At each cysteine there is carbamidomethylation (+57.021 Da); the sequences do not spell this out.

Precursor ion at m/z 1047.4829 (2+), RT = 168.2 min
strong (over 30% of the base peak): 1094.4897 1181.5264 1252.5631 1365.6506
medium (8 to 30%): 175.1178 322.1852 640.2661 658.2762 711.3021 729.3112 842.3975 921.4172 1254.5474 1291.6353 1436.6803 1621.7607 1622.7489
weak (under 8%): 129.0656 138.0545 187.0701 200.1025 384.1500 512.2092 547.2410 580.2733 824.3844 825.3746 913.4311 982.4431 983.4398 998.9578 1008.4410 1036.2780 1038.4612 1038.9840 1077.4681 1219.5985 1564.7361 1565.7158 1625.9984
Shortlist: {"AGAEGSGQALASPGSCLEEFR": "99%"}
Error: +1.4 ppm
Share of listed intensity explained: 80%
Bonds covered: 12 of 20
Order not shown by the fragments: A1-G2, E4-S6, P13-L17
Marked peaks: 1094.49 -> y9 | 1252.56 -> y11 | 1181.53 -> y10 | 1365.65 -> y12 | 1436.68 -> y13 | 711.30 -> b9-18 | 322.19 -> y2 | 658.28 -> b8 | 640.27 -> b8-18 | 729.31 -> b9 | 842.40 -> b10 | 1621.76 -> y15 | 175.12 -> y1 | 983.44 -> y19^2+ | 129.07 -> b2 | 580.27 -> y4 | 824.38 -> b10-18 | 1038.46 -> parent-18^2+ | 982.44 -> b12-18 | 1038.98 -> parent-17^2+ | 1564.74 -> y14 | 825.37 -> b10-17 | 187.07 -> int(EG) | 512.21 -> b7-18 | 200.10 -> b3 | 913.43 -> b11 | 1077.47 -> y9-17

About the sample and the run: The biological material was derived from Homo sapiens. Sample details: fraction: 10. How were the ions fragmented? By HCD.